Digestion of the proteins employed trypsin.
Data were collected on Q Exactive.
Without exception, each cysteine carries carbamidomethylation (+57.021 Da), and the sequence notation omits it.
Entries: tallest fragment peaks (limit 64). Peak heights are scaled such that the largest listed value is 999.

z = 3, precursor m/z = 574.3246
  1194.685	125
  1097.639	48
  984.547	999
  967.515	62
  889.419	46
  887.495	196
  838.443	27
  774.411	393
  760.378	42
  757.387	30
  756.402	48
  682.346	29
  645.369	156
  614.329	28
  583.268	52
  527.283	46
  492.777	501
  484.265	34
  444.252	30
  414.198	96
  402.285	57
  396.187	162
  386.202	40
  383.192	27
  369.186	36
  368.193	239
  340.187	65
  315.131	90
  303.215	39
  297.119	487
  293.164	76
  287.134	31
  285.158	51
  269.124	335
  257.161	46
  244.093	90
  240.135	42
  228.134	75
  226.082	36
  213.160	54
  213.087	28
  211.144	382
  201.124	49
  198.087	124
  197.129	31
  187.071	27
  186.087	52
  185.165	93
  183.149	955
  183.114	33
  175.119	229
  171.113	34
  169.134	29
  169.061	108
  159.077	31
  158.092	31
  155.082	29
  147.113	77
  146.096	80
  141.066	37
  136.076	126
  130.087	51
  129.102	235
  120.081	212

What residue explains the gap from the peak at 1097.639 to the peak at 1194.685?
The separation is 97.046, consistent with proline (P) at residue mass 97.053.

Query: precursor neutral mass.
1719.952 Da, found by subtracting 1.00728 from the m/z and multiplying the difference by 3.

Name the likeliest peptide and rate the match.
EGGAVIPIPIENEVKR
Conf.: very high, 99%

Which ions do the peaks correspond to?
175.119 (y1) | 303.215 (y2) | 402.285 (y3) | 645.369 (y5) | 774.411 (y6) | 887.495 (y7) | 444.252 (y7++) | 984.547 (y8) | 492.777 (y8++) | 1097.639 (y9) | 1194.685 (y10) | 187.071 (b2) | 244.093 (b3) | 315.131 (b4) | 414.198 (b5) | 527.283 (b6) | 158.092 (y1-NH3) | 257.161 (y4-H2O++) | 756.402 (y6-H2O) | 757.387 (y6-NH3) | 967.515 (y8-NH3) | 484.265 (y8-NH3++) | 169.061 (b2-H2O) | 226.082 (b3-H2O) | 297.119 (b4-H2O) | 396.187 (b5-H2O) | 159.077 (a2) | 287.134 (a4) | 386.202 (a5) | 171.113 (int AV) | 183.149 (int IP-CO) | 185.165 (int VI-CO) | 186.087 (int GGA) | 211.144 (int IP) | 213.160 (int VI) | 228.134 (int GAV) | 285.158 (int GGAV) | 340.187 (int PIE) | 682.346 (int PIENEV)

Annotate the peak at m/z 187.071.
That peak, m/z 187.071, is b2: the first 2 residues (EG), charge 1+.

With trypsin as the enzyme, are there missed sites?
1: after K15.